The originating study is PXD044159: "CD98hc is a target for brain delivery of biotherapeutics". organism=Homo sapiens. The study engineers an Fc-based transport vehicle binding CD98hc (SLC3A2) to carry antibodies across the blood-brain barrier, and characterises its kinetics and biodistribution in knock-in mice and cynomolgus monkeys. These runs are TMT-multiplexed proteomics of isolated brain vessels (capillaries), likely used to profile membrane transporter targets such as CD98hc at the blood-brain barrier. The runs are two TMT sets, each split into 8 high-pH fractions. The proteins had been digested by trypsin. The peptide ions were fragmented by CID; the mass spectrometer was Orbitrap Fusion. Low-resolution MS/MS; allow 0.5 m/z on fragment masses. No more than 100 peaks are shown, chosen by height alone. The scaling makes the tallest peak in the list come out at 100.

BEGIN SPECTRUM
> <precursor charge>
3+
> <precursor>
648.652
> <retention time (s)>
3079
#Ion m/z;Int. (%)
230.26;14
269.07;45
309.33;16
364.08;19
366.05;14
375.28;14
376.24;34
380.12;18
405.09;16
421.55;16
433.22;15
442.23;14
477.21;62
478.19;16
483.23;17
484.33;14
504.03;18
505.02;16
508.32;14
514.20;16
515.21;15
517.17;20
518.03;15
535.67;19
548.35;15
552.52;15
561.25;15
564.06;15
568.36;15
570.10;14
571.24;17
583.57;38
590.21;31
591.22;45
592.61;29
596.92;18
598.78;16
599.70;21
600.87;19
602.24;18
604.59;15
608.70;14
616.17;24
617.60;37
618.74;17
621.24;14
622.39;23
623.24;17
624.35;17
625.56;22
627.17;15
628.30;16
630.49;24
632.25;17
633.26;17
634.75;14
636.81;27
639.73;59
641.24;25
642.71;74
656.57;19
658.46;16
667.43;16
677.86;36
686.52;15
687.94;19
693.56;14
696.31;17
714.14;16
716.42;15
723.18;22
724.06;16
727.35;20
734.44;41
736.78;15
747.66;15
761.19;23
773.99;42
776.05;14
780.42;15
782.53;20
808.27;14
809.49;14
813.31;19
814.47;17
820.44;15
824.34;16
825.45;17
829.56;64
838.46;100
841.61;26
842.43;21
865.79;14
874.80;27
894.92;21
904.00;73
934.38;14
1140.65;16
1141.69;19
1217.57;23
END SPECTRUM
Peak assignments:
ion	m/z
y1 +K[+229.1629]	376.24
y2 +T	477.21
y3 +I	590.21
y4 +H	727.35
y5 +D	842.43
y11++	773.99
y12++ +E	838.46
y13++ +M	904.00
b2 +HM	269.07
b6	761.19
b11++	677.86
b12++ +I	734.44
y5-NH3	825.45
b3-H2O	380.12
precursor-H2O+++	642.71
y2 M+1	478.19
Putative peptide: HMETFDQNVDHITK[+229.1629] (99%)
Elemental formula: C81[13C]4H131N22[15N]O27S; Cleavages seen: 9 of 13; Source protein: Dystrophin (DMD, P11532); Protein positions: 1680-1693; Species: Homo sapiens; Order not shown by the fragments: T4-D6, Q7-V9